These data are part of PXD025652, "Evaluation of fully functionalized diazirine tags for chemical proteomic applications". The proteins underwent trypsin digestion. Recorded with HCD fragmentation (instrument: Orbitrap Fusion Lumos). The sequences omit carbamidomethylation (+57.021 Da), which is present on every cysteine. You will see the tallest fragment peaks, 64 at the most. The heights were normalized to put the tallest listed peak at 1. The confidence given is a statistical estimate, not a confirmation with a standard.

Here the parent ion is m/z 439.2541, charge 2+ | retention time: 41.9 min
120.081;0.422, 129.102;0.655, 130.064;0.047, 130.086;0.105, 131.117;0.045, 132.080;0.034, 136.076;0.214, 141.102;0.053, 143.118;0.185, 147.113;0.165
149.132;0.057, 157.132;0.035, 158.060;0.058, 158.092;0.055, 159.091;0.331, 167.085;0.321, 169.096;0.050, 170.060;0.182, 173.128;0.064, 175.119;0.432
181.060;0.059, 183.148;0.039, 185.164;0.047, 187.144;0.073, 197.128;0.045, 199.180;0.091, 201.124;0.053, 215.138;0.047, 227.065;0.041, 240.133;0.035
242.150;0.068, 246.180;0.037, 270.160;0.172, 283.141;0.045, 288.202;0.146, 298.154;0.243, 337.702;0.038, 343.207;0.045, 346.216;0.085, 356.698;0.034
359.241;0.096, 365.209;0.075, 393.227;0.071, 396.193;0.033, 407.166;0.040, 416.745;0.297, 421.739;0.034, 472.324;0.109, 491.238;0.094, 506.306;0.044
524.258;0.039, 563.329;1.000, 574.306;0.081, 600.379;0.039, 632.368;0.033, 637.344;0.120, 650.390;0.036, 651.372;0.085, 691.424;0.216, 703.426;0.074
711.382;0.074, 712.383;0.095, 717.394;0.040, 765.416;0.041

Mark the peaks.
120.08 immonium F; 158.09 y1-NH3; 159.09 immonium W; 175.12 y1; 298.15 b2-NH3; 337.70 y6-NH3^2; 346.22 y6^2; 393.23 y3; 506.31 y4; 563.33 y5; 691.42 y6

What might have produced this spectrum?
1) WKGLFAR: confident, 99%

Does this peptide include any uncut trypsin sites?
1; cleavage was missed after K2.

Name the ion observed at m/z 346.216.
You are looking at y6^2 at m/z 346.216, which corresponds to the last 6 residues (KGLFAR), charge 2+.

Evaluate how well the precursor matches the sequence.
Error in ppm: -3.8 (calculated m/z 439.2558).